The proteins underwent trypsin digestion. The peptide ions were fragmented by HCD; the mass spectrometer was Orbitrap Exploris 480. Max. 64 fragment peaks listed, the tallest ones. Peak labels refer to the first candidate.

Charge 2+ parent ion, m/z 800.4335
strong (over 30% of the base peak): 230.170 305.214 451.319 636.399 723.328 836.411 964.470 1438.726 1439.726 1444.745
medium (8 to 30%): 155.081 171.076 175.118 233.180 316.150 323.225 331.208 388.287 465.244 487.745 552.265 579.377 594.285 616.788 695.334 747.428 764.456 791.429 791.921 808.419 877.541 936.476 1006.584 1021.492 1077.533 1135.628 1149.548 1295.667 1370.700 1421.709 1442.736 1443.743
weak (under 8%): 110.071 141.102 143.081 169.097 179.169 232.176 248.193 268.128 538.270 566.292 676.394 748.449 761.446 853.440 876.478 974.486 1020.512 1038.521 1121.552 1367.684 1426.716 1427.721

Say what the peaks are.
451.319  y1
579.377  y2
636.399  y3
764.456  y4
877.541  y5
1006.584  y6
1135.628  y7
465.244  b1
594.285  b2
723.328  b3
836.411  b4
964.470  b5
1021.492  b6
1149.548  b7
747.428  y4-NH3
566.292  a2
695.334  a3
808.419  a4
936.476  a5
1121.552  a7
791.429  prec-H2O^2
791.921  prec-NH3^2
305.214  intact tag

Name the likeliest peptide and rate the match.
  [+304.2071]-C[+57.0215]EELQGQK[+304.2071] [very high]